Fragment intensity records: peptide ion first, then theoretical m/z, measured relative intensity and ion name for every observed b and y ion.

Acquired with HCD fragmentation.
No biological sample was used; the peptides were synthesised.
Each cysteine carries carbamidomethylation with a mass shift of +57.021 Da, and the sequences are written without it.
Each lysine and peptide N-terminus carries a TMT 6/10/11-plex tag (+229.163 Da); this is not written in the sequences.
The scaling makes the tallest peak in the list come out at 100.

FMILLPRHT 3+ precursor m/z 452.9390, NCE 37
120.066	4 <y1>
255.643	9 <y4++>
257.124	10 <y2>
312.185	2 <y5++>
377.239	45 <b1>
413.226	4 <y3>
508.279	100 <b2>
510.278	100 <y4>
550.846	3 <b7++>
621.363	81 <b3>
623.362	24 <y5>
734.447	24 <b4>
736.446	12 <y6>
847.531	1 <b5>

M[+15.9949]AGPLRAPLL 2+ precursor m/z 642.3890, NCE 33
132.102	5 <y1>
245.186	15 <y2>
342.239	100 <y3>
377.206	66 <b1>
390.261	7 <y7++>
413.276	55 <y4>
436.255	95 <b6++>
448.243	29 <b2>
471.773	64 <b7++>
505.264	29 <b3>
520.300	17 <b8++>
569.377	22 <y5>
576.842	83 <b9++>
715.401	15 <b5>
779.514	28 <y7>
836.535	51 <y8>
871.502	6 <b6>
907.572	80 <y9>
942.539	5 <b7>

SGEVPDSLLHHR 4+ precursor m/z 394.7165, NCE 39
175.119	34 <y1>
225.122	6 <y3++>
281.664	3 <y4++>
312.178	20 <y2>
317.202	12 <b1>
325.510	2 <y8+++>
338.206	2 <y5++>
374.224	30 <b2>
381.722	6 <y6++>
439.236	4 <y7++>
449.237	29 <y3>
487.762	3 <y8++>
503.266	100 <b3>
562.321	19 <y4>
602.335	5 <b4>
675.405	7 <y5>
762.437	13 <y6>
877.464	12 <y7>

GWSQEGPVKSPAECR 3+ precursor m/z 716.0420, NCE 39
175.119	42 <y1>
287.192	38 <b1>
335.150	100 <y2>
464.192	5 <y3>
473.271	27 <b2>
535.229	3 <y4>
538.790	9 <y7++>
560.303	22 <b3>
588.324	1 <y8++>
632.282	27 <y5>
636.850	13 <y9++>
665.361	37 <y10++>
688.362	23 <b4>
714.406	23 <b9++>
719.314	25 <y6>
729.882	6 <y11++>
757.922	15 <b10++>
793.912	3 <y12++>
817.404	21 <b5>
837.428	10 <y13++>
841.967	7 <b12++>
874.426	19 <b6>
906.488	11 <b13++>
930.467	4 <y14++>
971.478	2 <b7>
986.504	10 <b14++>
1070.547	5 <b8>
1076.572	5 <y7>
1272.693	3 <y9>
1329.715	4 <y10>

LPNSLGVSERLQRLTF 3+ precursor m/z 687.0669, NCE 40
166.086	16 <y1>
267.134	16 <y2>
343.254	96 <b1>
467.285	16 <y7++>
531.806	2 <y8++>
536.319	8 <y4>
554.350	25 <b3>
641.382	61 <b4>
641.869	8 <b10++>
653.367	6 <y11++>
664.378	10 <y5>
698.411	2 <b11++>
709.909	4 <y12++>
754.466	18 <b5>
762.441	16 <b12++>
777.462	18 <y6>
810.447	8 <y14++>
811.488	43 <b6>
858.973	100 <y15++>
933.563	2 <y7>

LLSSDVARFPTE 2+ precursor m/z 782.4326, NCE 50
148.060	10 <y1>
249.108	40 <y2>
343.254	94 <b1>
346.161	41 <y3>
456.338	38 <b2>
493.229	8 <y4>
536.322	2 <b8++>
543.370	18 <b3>
630.402	9 <b4>
649.330	3 <y5>
720.367	3 <y6>
745.429	100 <b5>
819.436	12 <y7>
844.498	9 <b6>
915.535	6 <b7>

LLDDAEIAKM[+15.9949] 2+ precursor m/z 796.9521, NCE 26
166.053	6 <y1>
343.254	37 <b1>
456.338	22 <b2>
523.311	13 <y2>
571.365	62 <b3>
594.348	16 <y3>
686.392	82 <b4>
707.432	19 <y4>
714.429	100 <b9++>
757.429	15 <b5>
836.475	8 <y5>
886.472	36 <b6>
907.512	50 <y6>
999.556	19 <b7>
1022.539	50 <y7>
1070.593	19 <b8>
1137.566	18 <y8>
1250.650	22 <y9>

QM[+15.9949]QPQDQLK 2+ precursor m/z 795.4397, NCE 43
358.229	100 <b1>
376.276	87 <y1>
479.282	2 <y6++>
489.360	29 <y2>
505.264	14 <b2>
543.311	4 <y7++>
617.418	59 <y3>
633.323	9 <b3>
732.445	19 <y4>
860.504	7 <y5>
957.557	51 <y6>
973.461	2 <b6>
1085.615	2 <y7>